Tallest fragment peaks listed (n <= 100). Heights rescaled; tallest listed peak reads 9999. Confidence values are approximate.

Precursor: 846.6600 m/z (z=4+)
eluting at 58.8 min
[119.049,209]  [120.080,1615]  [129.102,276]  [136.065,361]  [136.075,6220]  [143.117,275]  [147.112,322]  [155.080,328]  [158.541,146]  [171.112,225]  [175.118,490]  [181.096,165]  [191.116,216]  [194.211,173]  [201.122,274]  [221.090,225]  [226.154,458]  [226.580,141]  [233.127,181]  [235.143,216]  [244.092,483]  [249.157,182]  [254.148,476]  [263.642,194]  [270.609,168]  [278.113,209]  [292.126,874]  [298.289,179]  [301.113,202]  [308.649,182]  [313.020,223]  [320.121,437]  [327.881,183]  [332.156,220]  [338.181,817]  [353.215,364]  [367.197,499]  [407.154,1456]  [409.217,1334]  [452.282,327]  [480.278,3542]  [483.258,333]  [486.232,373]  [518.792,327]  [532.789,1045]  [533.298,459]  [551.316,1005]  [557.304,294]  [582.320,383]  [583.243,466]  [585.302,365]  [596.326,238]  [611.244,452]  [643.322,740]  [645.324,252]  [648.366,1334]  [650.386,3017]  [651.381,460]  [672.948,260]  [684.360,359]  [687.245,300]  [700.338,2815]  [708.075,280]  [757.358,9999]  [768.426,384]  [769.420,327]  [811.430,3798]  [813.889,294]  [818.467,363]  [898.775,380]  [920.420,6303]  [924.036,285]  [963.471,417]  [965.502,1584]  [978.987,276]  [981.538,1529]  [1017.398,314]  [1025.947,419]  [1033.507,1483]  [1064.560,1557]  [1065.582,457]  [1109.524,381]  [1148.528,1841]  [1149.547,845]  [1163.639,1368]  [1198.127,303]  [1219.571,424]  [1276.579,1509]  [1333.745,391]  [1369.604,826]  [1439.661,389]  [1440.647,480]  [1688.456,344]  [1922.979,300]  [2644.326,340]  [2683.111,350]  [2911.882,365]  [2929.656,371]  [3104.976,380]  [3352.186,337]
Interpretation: AVPPTAIPAYPGVVYQ[Deamidated]DGFYGADLYGGYAAYR
Match probability: 0.70
Lower-ranked matches: AVPPTAIPAYPGVVYQDGFYGADLYGGYAAYR via the M+1 peak (0.25)
Taxon: Homo sapiens; Observed mass: 3382.611 Da
Fragment ions under the best match:
120.080  imm(F)
136.075  imm(Y)
143.117  a(2)
155.080  int. PG
171.112  b(2)
175.118  y(1)
221.090  int. YG
244.092  int. GAD
254.148  int. PGV
278.113  int. YGG
292.126  int. YGA
320.121  int. DGF
332.156  int. PAY
338.181  y(2)
353.215  int. AIPA
367.197  int. PPTA
407.154  int. YGAD
409.217  y(3)
480.278  int. PPTAI
486.232  int. PAYPG
551.316  int. PTAIPA
585.302  int. PAYPGV
643.322  y(5)
645.324  int. PGVVYQ[Deamidated]
650.386  b(7)
700.338  y(6)
757.358  y(7)
818.467  b(9)
920.420  y(8)
981.538  b(10)
1025.947  y(18)^2
1033.507  y(9)
1148.528  y(10)
1219.571  y(11)
1276.579  y(12)
1333.745  b(14)
1439.661  y(13)

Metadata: The sample was taken from Homo sapiens. The proteins underwent trypsin digestion. The fragments were produced by HCD.